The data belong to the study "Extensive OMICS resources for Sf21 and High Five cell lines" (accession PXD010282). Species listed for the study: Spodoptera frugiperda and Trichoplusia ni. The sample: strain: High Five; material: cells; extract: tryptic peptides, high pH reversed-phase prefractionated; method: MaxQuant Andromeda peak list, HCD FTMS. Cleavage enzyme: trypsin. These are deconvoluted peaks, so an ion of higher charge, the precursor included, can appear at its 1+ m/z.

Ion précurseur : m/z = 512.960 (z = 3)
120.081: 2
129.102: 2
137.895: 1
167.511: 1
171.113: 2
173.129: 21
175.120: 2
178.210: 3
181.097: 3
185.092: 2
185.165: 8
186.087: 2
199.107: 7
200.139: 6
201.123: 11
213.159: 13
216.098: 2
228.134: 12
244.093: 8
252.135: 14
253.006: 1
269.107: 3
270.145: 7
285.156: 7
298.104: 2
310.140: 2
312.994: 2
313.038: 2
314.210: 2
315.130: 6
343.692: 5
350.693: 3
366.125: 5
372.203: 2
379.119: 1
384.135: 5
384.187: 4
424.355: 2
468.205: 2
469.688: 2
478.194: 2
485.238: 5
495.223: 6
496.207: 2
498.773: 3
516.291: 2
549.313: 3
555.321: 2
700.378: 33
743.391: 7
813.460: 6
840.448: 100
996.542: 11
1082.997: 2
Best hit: SLLNIGVPGHFVQR, probability 99%
Mods: none
Molecular formula: C70H113N21O18
Intensity explained: 54%
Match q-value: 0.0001
Organism: Trichoplusia ni
Peak assignments:
| m/z | ion |
|---|---|
| 840.45 | y7 |
| 173.13 | a2 |
| 228.13 | internal LN |
| 996.54 | y9 |
| 201.12 | b2 |
| 743.39 | y6 |
| 285.16 | internal NIG |
| 200.14 | internal LN-CO |
| 343.69 | y5(2+) |
| 498.77 | y9(2+) |
| 549.31 | y4 |
| 372.20 | y6(2+) |
| 120.08 | imm(F) |
| 314.21 | b3 |
| 175.12 | y1 |
| 555.32 | y10(2+) |
| 171.11 | internal IG |